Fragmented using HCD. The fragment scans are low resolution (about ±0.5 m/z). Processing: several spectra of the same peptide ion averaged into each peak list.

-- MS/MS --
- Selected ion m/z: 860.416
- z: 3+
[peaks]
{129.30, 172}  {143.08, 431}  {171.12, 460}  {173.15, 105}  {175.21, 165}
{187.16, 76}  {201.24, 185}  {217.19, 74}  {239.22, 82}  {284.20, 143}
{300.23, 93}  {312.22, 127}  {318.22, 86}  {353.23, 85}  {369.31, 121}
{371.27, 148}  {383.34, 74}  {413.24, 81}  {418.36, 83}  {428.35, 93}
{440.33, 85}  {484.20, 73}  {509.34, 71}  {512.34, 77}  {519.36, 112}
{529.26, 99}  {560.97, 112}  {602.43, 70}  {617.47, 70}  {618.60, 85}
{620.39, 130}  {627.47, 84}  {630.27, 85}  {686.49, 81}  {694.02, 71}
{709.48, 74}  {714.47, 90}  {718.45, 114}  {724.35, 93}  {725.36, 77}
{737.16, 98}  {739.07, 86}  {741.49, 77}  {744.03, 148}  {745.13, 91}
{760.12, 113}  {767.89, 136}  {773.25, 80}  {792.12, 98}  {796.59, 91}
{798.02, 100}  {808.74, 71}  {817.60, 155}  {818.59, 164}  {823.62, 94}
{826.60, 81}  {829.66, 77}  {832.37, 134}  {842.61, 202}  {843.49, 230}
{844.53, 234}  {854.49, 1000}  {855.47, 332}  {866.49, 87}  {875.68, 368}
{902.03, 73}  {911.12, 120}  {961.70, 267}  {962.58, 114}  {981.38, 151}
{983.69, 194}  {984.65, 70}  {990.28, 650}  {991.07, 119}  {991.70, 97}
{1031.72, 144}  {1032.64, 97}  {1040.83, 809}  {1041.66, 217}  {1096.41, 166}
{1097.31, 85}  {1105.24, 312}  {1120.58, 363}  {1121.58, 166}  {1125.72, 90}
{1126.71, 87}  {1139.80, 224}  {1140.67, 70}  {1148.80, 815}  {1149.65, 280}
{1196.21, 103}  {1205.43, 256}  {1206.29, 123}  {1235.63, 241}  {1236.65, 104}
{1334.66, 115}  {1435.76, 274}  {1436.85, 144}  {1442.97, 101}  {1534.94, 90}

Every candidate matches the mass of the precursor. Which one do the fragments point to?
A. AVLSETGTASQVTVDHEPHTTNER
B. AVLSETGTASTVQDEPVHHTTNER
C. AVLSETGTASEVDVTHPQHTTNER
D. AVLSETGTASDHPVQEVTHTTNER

It's A: AVLSETGTASQVTVDHEPHTTNER.

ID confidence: 99%
Annotation: 175.21 (y1 +R), 418.36 (y3 +NE), 519.36 (y4 +T), 620.39 (y5 +T), 854.49 (y7 +PH), 1120.58 (y9 +HE), 560.97 (y9^2), 1235.63 (y10 +D), 1334.66 (y11 +V), 1435.76 (y12 +T), 718.45 (y12^2), 1534.94 (y13 +V), 767.89 (y13^2), 512.34 (y13^3), 875.68 (y15^2 +SQ), 911.12 (y16^2 +A), 961.70 (y17^2 +T), 990.28 (y18^2 +G), 1040.83 (y19^2 +T), 694.02 (y19^3), 1105.24 (y20^2 +E), 1148.80 (y21^2 +S), 1205.43 (y22^2 +L), 171.12 (b2 +AV), 284.20 (b3 +L), 371.27 (b4 +S), 602.43 (y5-H2O), 709.48 (y12-H2O^2), 902.03 (y16-H2O^2), 741.49 (b8-H2O), 143.08 (a2), 855.47 (y7 13C), 1121.58 (y9 13C), 1236.65 (y10 13C), 1436.85 (y12 13C)